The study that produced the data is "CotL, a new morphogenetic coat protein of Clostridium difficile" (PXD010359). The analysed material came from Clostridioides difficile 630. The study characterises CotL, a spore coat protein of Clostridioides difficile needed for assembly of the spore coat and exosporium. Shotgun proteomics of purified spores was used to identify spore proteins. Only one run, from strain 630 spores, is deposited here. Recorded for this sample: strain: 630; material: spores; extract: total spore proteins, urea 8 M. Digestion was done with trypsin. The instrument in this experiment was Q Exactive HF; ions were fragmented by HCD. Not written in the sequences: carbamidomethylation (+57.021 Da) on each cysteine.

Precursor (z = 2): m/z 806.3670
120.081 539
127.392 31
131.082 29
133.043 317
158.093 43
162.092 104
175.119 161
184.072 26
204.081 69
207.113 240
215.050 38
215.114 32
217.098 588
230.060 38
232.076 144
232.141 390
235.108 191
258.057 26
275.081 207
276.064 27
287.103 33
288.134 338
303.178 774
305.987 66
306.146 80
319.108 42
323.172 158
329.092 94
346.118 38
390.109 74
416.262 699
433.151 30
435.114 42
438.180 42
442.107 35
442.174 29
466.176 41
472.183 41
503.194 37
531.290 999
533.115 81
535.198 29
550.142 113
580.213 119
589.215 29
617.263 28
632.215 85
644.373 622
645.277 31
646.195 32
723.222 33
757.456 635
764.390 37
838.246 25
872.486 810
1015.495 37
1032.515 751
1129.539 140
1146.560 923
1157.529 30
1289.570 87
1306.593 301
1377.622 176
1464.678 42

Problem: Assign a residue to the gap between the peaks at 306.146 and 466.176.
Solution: The separation is 160.030, consistent with cysteine (C) with carbamidomethylation at residue mass 160.031.

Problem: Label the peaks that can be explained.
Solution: 175.119 is y1 +R, 232.141 is y2 +G, 303.178 is y3 +A, 416.262 is y4 +I, 531.290 is y5 +D, 644.373 is y6 +I, 757.456 is y7 +L, 872.486 is y8 +D, 1032.515 is y9 +C, 1146.560 is y10 +N, 1306.593 is y11 +C, 1377.622 is y12 +A, 235.108 is b2 +FS, 306.146 is b3 +A, 466.176 is b4 +C, 580.213 is b5 +N, 158.093 is y1-NH3, 215.114 is y2-NH3, 1015.495 is y9-NH3, 1129.539 is y10-NH3, 1289.570 is y11-NH3, 217.098 is b2-H2O, 288.134 is b3-H2O, 723.222 is b6-NH3, 838.246 is b7-NH3, 207.113 is a2, 438.180 is a4, 204.081 is internal AC-CO, 232.076 is internal AC, 275.081 is internal CN, 276.064 is internal CD, 319.108 is internal SAC, 346.118 is internal ACN, 390.109 is internal NCD, 433.151 is internal SACN, 435.114 is internal CNC, 503.194 is internal NCDL, 550.142 is internal CNCD, 120.081 is immonium F, 133.043 is immonium C(cam)

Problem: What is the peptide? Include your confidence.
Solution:
1. FSACNCDLIDIAGR - high, 99%

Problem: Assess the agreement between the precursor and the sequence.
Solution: That is an error of +0.8 ppm, since the calculated m/z is 806.3663.

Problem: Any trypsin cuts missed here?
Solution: None.

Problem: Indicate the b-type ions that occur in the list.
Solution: b2, b3, b4 and b5.

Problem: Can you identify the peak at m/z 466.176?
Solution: The annotation at m/z 466.176 is b4, which stands for the first 4 residues (FSAC), charge 1+.